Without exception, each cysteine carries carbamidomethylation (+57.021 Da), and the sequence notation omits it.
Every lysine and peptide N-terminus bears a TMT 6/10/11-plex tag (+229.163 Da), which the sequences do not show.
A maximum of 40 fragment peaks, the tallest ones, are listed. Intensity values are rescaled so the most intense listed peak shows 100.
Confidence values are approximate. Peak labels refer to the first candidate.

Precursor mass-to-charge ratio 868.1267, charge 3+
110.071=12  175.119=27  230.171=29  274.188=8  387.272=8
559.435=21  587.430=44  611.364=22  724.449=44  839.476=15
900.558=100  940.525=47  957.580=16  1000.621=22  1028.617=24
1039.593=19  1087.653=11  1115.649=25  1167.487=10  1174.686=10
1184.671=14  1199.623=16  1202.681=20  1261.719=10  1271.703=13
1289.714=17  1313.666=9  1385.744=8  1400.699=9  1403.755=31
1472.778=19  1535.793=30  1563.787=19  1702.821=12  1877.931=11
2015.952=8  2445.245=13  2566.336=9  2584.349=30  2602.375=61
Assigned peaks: {"110.071": "imm. H", "175.119": "y1", "230.171": "cleaved tag", "274.188": "y2", "387.272": "y3", "559.435": "a1", "587.430": "b1", "611.364": "y5", "724.449": "y6", "839.476": "y7", "900.558": "b4", "940.525": "y8", "957.580": "b5", "1000.621": "a6", "1028.617": "b6", "1039.593": "y9", "1087.653": "a7", "1115.649": "b7", "1174.686": "a8", "1184.671": "b8-18", "1199.623": "y10", "1202.681": "b8", "1261.719": "a9", "1271.703": "b9-18", "1289.714": "b9", "1313.666": "y11", "1385.744": "b10-18", "1400.699": "y12", "1403.755": "b10", "1535.793": "a11", "1563.787": "b11", "1702.821": "y16", "2015.952": "y19", "2602.375": "parent"}
Candidate: KPTDGASSSNCVTDISHLVR 99%
Formula: C103[13C]8H186N30[15N]2O37S
Calculated mass: 2601.3586 Da
Bond coverage: 16 of 19
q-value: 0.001
Source protein: Nuclear autoantigenic sperm protein (NASP, P49321)
Species: Homo sapiens
Neutral mass: 2601.358 Da
Stretches of unproven order: P2-D4, S16-H17

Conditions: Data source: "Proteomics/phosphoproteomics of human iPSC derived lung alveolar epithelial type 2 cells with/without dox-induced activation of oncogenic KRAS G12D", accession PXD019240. Sample source (organism): Homo sapiens. The sample: strain: iPSC line with NKX2-1 GFP and SFTPC tdTomato reporters; material: iPSC-derived alveolar epithelial type 2 cells; genotype: doxycycline-inducible KRAS G12D in AAVS1; extract: whole proteome; tmt mix: doxycycline vs vehicle. Proteolytic enzyme: trypsin. Instrument | Q Exactive HF-X. The software merged each recognised isotope cluster into one peak at charge 1.